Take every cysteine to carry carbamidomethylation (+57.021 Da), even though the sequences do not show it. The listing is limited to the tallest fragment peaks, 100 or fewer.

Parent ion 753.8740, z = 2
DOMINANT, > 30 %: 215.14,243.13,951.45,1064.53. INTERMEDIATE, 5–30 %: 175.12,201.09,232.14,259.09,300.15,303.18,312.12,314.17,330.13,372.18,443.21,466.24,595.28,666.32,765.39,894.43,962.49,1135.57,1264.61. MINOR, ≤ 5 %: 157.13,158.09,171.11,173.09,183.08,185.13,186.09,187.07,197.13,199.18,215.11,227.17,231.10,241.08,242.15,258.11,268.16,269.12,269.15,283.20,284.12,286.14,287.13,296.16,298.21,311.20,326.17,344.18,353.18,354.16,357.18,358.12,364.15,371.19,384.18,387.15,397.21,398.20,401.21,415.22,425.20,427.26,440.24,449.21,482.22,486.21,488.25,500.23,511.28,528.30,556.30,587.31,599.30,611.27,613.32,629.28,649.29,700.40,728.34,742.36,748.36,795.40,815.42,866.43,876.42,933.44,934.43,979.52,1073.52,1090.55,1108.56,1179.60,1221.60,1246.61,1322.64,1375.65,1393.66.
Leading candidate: IEEALGEVAEYAGR
Reliability: near certain
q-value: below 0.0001; Species: Ruegeria pomeroyi; Measured neutral mass: 1505.733 Da
Peaks accounted for: y9 (951.45), b2 (243.13), y10 (1064.53), a2 (215.14), y6 (666.32), y7 (765.39), b3 (372.18), y12 (1264.61), b4 (443.21), y11 (1135.57), internal-EEA (330.13), y4 (466.24), y8 (894.43), internal-EA (201.09), y5 (595.28), internal-EEA-H2O (312.12), internal-EE (259.09), y1 (175.12), y3 (303.18), internal-EAL (314.17), internal-LGE (300.15), y2 (232.14), a4 (415.22), y13 (1393.66), a5 (528.30), internal-EE-H2O (241.08), internal-GE (187.07), b4-H2O (425.20), internal-AL (185.13), internal-EAL-H2O (296.16), y9-H2O (933.44), y12-H2O (1246.61), internal-EA-CO (173.09), internal-EALG (371.19), y1-NH3 (158.09), y4-NH3 (449.21), internal-AL-CO (157.13), y9-NH3 (934.43), internal-AEY (364.15), y8-H2O (876.42), b5 (556.30), internal-LG (171.11), internal-GEVA (357.18), internal-EA-H2O (183.08), y6-NH3 (649.29), internal-EE-CO (231.10), b3-H2O (354.16), y13-H2O (1375.65), y2-NH3 (215.11), b6 (613.32), b7 (742.36), a3 (344.18), y7-NH3 (748.36), internal-ALG (242.15)
Further peaks fit a co-eluting peptide: ANTMQFDLVSPER (2+), giving b2 (186.09), b3 (287.13), y3 (401.21), y4 (488.25), y5 (587.31), y6 (700.40), y7 (815.42), y8 (962.49), y9 (1090.55), y10 (1221.60), y11 (1322.64)

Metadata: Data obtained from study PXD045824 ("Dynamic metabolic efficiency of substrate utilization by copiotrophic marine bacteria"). Species in the dataset: Alteromonas macleodii and Ruegeria pomeroyi DSS-3. Two copiotrophic marine bacteria, Ruegeria pomeroyi DSS-3 and Alteromonas macleodii MIT1002, were grown in batch culture on glucose, acetate, or both at equal carbon equivalents. Growth, uptake, respiration and gene and protein expression were followed through the growth cycle to understand determinants of bacterial growth and carbon use efficiency. Proteomes of biological triplicates were measured by label-free LC-MS/MS. Sample details: strain: DSS-3; material: cells; medium: acetate. Protease for the digest: trypsin. The mass spectrometer used for acquisition was Orbitrap Fusion.